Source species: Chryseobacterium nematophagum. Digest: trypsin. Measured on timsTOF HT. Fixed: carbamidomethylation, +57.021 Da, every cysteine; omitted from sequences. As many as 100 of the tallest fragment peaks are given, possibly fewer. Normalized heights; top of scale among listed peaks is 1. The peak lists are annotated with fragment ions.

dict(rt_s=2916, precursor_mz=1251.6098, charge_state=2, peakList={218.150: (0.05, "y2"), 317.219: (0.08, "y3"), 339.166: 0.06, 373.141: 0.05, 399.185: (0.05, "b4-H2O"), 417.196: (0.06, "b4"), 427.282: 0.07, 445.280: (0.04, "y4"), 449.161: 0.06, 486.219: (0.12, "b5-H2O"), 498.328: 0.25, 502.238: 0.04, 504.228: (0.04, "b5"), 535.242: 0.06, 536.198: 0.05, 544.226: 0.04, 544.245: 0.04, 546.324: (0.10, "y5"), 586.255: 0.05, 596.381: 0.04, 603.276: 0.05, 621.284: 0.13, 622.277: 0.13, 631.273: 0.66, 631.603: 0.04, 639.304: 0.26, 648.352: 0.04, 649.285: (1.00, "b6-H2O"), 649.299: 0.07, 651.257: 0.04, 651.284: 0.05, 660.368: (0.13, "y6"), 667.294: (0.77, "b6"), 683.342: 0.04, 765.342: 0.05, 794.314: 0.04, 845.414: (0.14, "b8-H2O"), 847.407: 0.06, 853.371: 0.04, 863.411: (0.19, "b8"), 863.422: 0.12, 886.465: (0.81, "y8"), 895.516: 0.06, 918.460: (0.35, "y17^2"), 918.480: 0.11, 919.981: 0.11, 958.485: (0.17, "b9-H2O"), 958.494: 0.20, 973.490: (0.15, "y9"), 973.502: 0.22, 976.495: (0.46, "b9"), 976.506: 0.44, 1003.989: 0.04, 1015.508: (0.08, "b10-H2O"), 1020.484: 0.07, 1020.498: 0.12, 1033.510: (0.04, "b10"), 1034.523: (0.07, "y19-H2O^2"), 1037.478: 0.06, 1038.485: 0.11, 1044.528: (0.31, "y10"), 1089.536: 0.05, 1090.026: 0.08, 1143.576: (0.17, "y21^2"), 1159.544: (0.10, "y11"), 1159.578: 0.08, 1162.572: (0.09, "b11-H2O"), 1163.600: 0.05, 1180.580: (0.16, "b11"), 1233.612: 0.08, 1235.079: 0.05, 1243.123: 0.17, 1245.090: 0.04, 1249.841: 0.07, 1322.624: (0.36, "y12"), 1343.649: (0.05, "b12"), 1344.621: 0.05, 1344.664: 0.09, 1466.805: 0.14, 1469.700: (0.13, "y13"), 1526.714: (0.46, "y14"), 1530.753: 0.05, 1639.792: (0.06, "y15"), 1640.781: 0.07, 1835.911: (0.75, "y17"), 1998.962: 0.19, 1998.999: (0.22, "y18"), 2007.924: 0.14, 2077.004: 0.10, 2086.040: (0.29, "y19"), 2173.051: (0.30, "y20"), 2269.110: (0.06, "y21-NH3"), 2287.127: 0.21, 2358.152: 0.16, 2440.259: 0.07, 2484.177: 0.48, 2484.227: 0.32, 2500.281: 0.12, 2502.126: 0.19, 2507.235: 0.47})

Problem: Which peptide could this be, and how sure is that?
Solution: ESISSYPVLGFYDASPENTQVAK, probability 0.99

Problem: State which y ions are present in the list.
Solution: y2, y3, y4, y5, y6, y8, y9, y10, y11, y12, y13, y14, y15, y17, y18, y19, y20 and y21.

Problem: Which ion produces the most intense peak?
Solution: m/z 649.285, ion b6-H2O, the first 6 residues (ESISSY), charge 1+ after loss of water.